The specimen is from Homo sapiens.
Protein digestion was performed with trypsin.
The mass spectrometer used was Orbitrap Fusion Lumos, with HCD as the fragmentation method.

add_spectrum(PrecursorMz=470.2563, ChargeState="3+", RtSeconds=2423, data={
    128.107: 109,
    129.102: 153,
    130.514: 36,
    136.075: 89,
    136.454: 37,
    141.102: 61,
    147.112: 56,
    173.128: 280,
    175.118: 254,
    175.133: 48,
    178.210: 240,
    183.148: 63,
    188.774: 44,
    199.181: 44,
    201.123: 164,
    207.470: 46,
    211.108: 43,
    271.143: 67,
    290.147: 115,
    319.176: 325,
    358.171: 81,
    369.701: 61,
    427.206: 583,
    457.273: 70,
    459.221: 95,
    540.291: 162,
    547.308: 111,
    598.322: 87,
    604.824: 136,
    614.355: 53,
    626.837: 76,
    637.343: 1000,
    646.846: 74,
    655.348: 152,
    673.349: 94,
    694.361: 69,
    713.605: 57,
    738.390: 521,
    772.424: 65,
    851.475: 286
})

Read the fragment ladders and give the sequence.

The neutral mass of the precursor (m/z 470.2563, 3+) is 1407.747 Da.

Stepping through the y ions from the C-terminus, beginning from water plus a proton (19.018):
y1 175.118: +156.100 = R
y2 290.147: +115.029 = D
y3 427.206: +137.059 = H
y4 540.291: +113.085 = L/I
y5 637.343: +97.052 = P
y6 738.390: +101.047 = T
y7 851.475: +113.085 = L/I
Remainder from the last y ion to MH+: 557.28 = a stretch that the mass alone does not identify

b fragments, read from the N-terminus, starting with one proton (1.007):
b2 201.123: +200.116 = a gap consistent with L/I + S, or T + V
b? 772.424: +571.301 = a stretch that the mass alone does not identify

The complement of y 851.475 lies 357.16 from b 201.123: a stretch that the mass alone does not identify

So far the sequence reads [200.116][357.16]LTPLHDR, with masses in place of the unread parts. Each L may be isoleucine.

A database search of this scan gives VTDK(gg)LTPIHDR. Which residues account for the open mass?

200.116 = VT (calculated 200.116)
357.16 = DK(gg) (calculated 357.165)
Total: 1407.747 Da calculated, 1407.747 Da from the precursor.

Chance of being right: 99%
Fragment annotation: 175.118: y1 +R | 290.147: y2 +D | 427.206: y3 +H | 540.291: y4 +I | 637.343: y5 +P | 319.176: y5++ | 738.390: y6 +T | 369.701: y6++ | 851.475: y7 +L | 547.308: y8++ +K(gg) | 604.824: y9++ +D | 655.348: y10++ +T | 201.123: b2 +VT | 772.424: b6 | 173.128: a2 | 358.171: int(DK(gg)) | 459.221: int(TDK(gg))